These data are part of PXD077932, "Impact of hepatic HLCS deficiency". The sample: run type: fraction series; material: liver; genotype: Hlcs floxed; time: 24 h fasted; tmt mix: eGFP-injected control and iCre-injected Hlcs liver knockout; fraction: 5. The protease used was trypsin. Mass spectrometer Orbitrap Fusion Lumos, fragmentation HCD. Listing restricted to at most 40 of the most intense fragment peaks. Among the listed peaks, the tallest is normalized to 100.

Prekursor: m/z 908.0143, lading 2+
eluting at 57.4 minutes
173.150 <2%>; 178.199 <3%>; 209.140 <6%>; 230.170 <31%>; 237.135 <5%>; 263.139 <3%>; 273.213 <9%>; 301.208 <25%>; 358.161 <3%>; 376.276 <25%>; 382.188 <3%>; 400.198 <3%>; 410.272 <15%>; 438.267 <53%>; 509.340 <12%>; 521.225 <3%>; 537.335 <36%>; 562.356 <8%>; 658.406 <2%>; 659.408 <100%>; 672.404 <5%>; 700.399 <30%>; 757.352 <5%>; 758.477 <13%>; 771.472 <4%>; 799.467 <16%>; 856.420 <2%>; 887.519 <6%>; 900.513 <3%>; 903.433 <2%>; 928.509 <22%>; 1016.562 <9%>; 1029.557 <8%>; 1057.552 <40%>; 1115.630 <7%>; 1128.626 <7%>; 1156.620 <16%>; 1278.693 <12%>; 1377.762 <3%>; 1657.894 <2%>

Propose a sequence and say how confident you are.
[TMT6plex]-AHVYVEEVPWK[TMT6plex]
Chance of being right: 99%

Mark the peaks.
- 376.276: y1
- 562.356: y2
- 659.408: y3
- 758.477: y4
- 887.519: y5
- 1016.562: y6
- 1115.630: y7
- 1278.693: y8
- 1377.762: y9
- 301.208: b1
- 438.267: b2
- 537.335: b3
- 700.399: b4
- 799.467: b5
- 928.509: b6
- 1057.552: b7
- 1156.620: b8
- 273.213: a1
- 410.272: a2
- 509.340: a3
- 672.404: a4
- 771.472: a5
- 900.513: a6
- 1029.557: a7
- 1128.626: a8
- 209.140: internal-HV-CO
- 237.135: internal-HV
- 263.139: internal-VY
- 358.161: internal-VEE
- 400.198: internal-HVY
- 521.225: internal-YVEE
- 230.170: cleaved tag

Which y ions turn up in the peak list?
y1, y2, y3, y4, y5, y6, y7, y8 and y9.

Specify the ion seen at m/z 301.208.
m/z 301.208 corresponds to b1, i.e. the first residue (A), charge 1+.